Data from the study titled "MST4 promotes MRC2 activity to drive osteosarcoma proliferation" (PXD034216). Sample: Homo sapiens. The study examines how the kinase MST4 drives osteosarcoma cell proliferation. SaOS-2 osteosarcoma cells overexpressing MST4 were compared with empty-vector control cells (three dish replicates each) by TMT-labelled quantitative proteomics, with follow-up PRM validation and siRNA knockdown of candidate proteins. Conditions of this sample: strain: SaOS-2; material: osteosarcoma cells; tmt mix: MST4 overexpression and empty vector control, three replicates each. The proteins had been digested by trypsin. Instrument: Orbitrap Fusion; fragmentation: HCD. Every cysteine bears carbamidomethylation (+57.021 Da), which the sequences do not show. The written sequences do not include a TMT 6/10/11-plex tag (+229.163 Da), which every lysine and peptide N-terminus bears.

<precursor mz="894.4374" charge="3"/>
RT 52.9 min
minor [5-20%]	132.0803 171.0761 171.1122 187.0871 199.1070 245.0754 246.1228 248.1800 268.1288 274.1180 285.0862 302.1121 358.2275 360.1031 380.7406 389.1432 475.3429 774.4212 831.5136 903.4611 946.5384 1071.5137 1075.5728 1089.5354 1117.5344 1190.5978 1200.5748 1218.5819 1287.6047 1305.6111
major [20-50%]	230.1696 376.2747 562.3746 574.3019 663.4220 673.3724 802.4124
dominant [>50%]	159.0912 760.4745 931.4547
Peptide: QTDVEEWTSWDEDAPTSVK 0.99
Elemental formula: C112[13C]8H179N25[15N]2O42
Calculated monoisotopic mass: 2680.2910 Da
Intensity explained: 93%
Bonds covered: 17 of 18
Protein: Receptor-binding cancer antigen expressed on SiSo cells (EBAG9, O00559)
Residues: 54-72
Residues the ladder does not order: T2-D3
Fragment matches: 376.27 [y1] | 475.34 [y2] | 562.37 [y3] | 663.42 [y4] | 760.47 [y5] | 380.74 [y5++] | 831.51 [y6] | 946.54 [y7] | 1075.57 [y8] | 1190.60 [y9] | 358.23 [b1] | 574.30 [b3] | 673.37 [b4] | 802.41 [b5] | 931.45 [b6] | 1117.53 [b7] | 1218.58 [b8] | 1305.61 [b9] | 1200.57 [b8-H2O] | 1287.60 [b9-H2O] | 774.42 [a5] | 903.46 [a6] | 1089.54 [a7] | 171.11 [int PT-CO] | 199.11 [int PT] | 245.08 [int DE] | 246.12 [int SW-CO] | 274.12 [int SW] | 302.11 [int WD] | 360.10 [int DED] | 389.14 [int SWD] | 159.09 [immonium W] | 230.17 [intact tag]